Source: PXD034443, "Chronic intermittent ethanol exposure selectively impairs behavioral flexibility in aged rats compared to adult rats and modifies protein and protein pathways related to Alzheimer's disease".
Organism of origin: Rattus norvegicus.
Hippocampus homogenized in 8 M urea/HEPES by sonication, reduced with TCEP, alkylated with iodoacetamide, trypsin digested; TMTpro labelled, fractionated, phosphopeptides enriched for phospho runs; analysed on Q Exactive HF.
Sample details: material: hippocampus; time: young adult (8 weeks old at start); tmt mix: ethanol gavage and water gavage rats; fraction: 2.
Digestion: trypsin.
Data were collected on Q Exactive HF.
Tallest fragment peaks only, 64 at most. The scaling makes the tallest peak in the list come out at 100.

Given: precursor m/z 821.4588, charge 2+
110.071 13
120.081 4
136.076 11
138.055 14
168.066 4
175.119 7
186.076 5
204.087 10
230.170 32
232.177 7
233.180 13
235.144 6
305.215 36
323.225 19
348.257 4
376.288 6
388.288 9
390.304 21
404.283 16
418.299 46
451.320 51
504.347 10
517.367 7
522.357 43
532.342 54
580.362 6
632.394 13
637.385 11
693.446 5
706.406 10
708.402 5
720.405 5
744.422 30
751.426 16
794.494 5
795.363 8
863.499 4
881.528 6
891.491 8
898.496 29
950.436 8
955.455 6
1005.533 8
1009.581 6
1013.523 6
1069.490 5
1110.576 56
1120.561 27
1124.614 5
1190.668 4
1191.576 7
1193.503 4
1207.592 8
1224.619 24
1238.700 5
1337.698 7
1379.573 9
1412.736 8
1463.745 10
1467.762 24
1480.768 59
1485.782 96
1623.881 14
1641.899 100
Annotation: 451.320 = y1; 522.357 = y2; 637.385 = y3; 751.426 = y4; 898.496 = y5; 1013.523 = y6; 1110.576 = y7; 1224.619 = y8; 418.299 = b1; 532.342 = b2; 744.422 = b4; 891.491 = b5; 1005.533 = b6; 1120.561 = b7; 1207.592 = y8-NH3; 390.304 = a1; 504.347 = a2; 863.499 = a5; 120.081 = Imm-F; 305.215 = cleaved tag
Candidate: [+304.2071]-LNPDFNDAK[+304.2071]
Est. probability: 99%
Mods: a TMTpro tag on the N-terminus and a TMTpro tag on K9
Elemental formula: C61[13C]14H118N14[15N]4O22
Mass error: +0.7 ppm